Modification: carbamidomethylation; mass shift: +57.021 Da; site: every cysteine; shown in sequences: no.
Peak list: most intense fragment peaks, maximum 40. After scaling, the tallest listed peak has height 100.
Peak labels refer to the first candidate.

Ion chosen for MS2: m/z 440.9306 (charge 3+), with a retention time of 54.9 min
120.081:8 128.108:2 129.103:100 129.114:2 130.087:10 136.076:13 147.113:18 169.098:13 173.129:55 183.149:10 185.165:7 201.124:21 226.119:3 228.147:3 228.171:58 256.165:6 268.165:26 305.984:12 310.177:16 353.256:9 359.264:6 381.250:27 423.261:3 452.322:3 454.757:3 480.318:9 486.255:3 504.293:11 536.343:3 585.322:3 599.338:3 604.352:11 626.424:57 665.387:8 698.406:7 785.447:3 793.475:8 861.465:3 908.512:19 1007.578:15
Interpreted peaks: 147.113 -> y1+ | 310.177 -> y2+ | 423.261 -> y3+ | 536.343 -> y4+ | 665.387 -> y5+ | 793.475 -> y6+ | 908.512 -> y7+ | 454.757 -> y7++ | 1007.578 -> y8+ | 504.293 -> y8++ | 604.352 -> y10++ | 201.124 -> b2+ | 785.447 -> b7+ | 129.103 -> y1-H2O+ | 130.087 -> y1-NH3+ | 173.129 -> a2+ | 486.255 -> internal DKEI | 136.076 -> imm(Y)
Suggested sequence: ISIVDKEIIYK
Assignment confidence: firm, 99%
Other possibilities: nothing close
Mods: none
Molecular formula: C62H105N13O18
Calculated mass: 1319.7701 Da
Intensity explained: 54%
Backbone bonds with an ion: 10 of 10
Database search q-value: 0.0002
Source protein: Ethanolamine reactivating factor for ammonia lyase eutBC (eutA, Q187M4)
Position in protein: 38-48
Organism: Clostridioides difficile
Precursor neutral mass: 1319.770 Da

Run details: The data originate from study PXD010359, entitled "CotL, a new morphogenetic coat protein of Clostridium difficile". The analysed material came from Clostridioides difficile 630. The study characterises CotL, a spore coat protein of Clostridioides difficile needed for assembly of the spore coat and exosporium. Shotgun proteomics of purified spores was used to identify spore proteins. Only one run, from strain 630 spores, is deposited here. The sample: strain: 630; material: spores; extract: total spore proteins, urea 8 M. The peptides come from proteins digested with trypsin. Mass spectrometer Q Exactive HF, fragmentation HCD.